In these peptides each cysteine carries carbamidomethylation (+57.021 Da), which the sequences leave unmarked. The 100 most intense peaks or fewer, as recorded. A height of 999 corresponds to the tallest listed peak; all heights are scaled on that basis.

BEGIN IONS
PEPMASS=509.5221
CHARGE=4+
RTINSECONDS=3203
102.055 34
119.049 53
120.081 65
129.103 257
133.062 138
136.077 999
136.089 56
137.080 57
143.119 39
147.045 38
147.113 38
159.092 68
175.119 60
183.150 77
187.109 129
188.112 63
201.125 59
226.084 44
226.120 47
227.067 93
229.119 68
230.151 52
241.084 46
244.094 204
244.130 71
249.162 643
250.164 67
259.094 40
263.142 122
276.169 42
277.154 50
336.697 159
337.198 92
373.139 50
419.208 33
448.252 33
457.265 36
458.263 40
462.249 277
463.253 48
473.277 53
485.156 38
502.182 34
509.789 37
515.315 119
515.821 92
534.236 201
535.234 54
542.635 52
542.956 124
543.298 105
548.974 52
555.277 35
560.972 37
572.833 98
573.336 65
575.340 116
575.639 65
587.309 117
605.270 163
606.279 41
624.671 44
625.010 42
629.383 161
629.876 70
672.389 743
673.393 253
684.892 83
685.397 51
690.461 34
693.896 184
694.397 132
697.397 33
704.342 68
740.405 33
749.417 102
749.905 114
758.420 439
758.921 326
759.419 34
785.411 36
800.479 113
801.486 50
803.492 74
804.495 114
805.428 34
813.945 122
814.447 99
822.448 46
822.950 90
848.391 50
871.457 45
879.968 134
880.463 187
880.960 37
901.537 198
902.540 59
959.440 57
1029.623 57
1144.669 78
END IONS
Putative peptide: YIDQEELN[Deamidated]KTKPIWTR
Certainty: confident
Modified residues: deamidation on N8
Formula: C92H143N23O29
Precursor mass error: +8.4 ppm
Intensity explained: 73%
Cleavages seen: 15 of 15
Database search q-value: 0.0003
Precursor neutral mass: 2034.059 Da
Residues whose order the peaks leave open: none
What each peak is:
m/z 175.119: y1
m/z 276.169: y2
m/z 462.249: y3
m/z 575.340: y4
m/z 672.389: y5
m/z 336.697: y5++
m/z 800.479: y6
m/z 901.537: y7
m/z 1029.623: y8
m/z 515.315: y8++
m/z 1144.669: y9
m/z 572.833: y9++
m/z 629.383: y10++
m/z 693.896: y11++
m/z 758.420: y12++
m/z 822.448: y13++
m/z 879.968: y14++
m/z 624.671: y15+++
m/z 277.154: b2
m/z 880.463: b14++
m/z 587.309: b14+++
m/z 684.892: y11-H2O++
m/z 749.417: y12-H2O++
m/z 749.905: y12-NH3++
m/z 813.945: y13-NH3++
m/z 871.457: b14-H2O++
m/z 249.162: a2
m/z 201.125: int(ID-CO)
m/z 229.119: int(ID)
m/z 230.151: int(KT)
m/z 241.084: int(EE-H2O)
m/z 244.094: int(DQ)
m/z 244.130: int(N[Deamidated]K)
m/z 259.094: int(EE)
m/z 373.139: int(DQE)
m/z 458.263: int(LN[Deamidated]KT)
m/z 473.277: int(N[Deamidated]KTK)
m/z 502.182: int(DQEE)
m/z 102.055: Imm-E
m/z 136.077: Imm-Y
m/z 159.092: Imm-W
m/z 137.080: Imm-Y M+1
m/z 250.164: a2 M+1
m/z 337.198: y5++ M+1
m/z 463.253: y3 M+1
m/z 515.821: y8++ M+1
m/z 573.336: y9++ M+1
m/z 625.010: y15+++ M+1
m/z 673.393: y5 M+1
m/z 685.397: y11-H2O++ M+1
m/z 694.397: y11++ M+1
m/z 758.921: y12++ M+1
m/z 759.419: y12++ M+2
m/z 801.486: y6 M+1
m/z 814.447: y13-NH3++ M+1
m/z 822.950: y13++ M+1
m/z 880.960: b14++ M+1
m/z 902.540: y7 M+1

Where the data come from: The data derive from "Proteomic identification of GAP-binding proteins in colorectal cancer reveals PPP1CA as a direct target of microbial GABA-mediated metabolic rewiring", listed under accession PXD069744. The sample was taken from Homo sapiens. The sample: strain: RKO; material: cell lysate; health: colorectal cancer; treatment: vehicle (DMSO). The proteins were cleaved with trypsin. Spectra from Orbitrap Fusion Lumos, fragmentation method HCD.